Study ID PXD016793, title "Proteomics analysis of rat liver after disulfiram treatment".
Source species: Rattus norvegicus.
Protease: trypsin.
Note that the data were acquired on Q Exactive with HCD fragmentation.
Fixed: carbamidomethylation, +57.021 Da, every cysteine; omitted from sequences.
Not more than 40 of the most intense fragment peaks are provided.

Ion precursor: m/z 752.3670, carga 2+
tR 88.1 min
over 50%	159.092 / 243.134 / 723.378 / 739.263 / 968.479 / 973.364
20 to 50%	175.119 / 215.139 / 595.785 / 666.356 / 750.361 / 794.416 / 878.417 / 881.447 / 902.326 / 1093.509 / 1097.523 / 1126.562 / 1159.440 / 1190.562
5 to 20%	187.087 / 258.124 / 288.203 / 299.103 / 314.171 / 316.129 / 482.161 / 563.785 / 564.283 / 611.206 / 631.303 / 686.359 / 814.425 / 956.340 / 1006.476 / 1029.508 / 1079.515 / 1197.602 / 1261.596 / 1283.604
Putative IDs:
1. LEAPSQQWM(+15.99)ELR 0.99
Theoretical neutral mass: 1502.7188 Da
Precursor error: +0.5 ppm
Bonds covered: 9 of 11
Residues the ladder does not order: L1-E2, M9-E10
Peak annotations: W immonium at 159.092 | y(1) at 175.119 | a(2) at 215.139 | b(2) at 243.134 | y(2) at 288.203 | b(3) at 314.171 | y(9)-CH4SO++ at 563.785 | y(4) at 564.283 | y(9)++ at 595.785 | y(10)++ at 631.303 | y(5)-CH4SO at 686.359 | y(5) at 750.361 | y(6)-CH4SO at 814.425 | y(6) at 878.417 | y(7) at 1006.476 | y(8)-CH4SO at 1029.508 | y(8) at 1093.509 | y(9)-CH4SO at 1126.562 | y(9) at 1190.562 | y(10)-CH4SO at 1197.602 | y(10) at 1261.596